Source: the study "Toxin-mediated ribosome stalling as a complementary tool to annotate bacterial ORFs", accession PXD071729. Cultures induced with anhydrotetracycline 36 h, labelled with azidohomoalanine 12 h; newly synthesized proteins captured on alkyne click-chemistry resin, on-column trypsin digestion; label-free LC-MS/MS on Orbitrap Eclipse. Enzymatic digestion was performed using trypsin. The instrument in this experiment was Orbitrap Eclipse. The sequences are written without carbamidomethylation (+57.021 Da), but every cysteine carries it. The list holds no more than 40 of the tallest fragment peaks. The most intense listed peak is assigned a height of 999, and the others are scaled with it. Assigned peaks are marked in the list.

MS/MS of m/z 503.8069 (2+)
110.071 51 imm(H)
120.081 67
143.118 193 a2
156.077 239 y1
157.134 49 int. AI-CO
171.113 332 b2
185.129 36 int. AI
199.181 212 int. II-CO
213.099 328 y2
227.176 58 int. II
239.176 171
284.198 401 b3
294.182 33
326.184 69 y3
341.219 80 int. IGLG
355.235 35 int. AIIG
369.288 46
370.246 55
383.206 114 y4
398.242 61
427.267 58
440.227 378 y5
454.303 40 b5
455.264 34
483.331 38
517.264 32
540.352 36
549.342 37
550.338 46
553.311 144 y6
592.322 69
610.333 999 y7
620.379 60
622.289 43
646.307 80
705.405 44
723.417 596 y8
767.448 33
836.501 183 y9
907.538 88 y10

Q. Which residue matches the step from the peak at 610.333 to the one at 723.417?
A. The difference is 113.084, which corresponds to leucine or isoleucine (L/I), residue mass 113.084.

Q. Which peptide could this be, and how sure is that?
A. VAIIGLGGLGH [99%]

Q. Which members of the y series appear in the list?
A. y1, y2, y3, y4, y5, y6, y7, y8, y9 and y10.

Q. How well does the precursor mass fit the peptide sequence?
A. Error in ppm: +2.1 (calculated m/z 503.8058).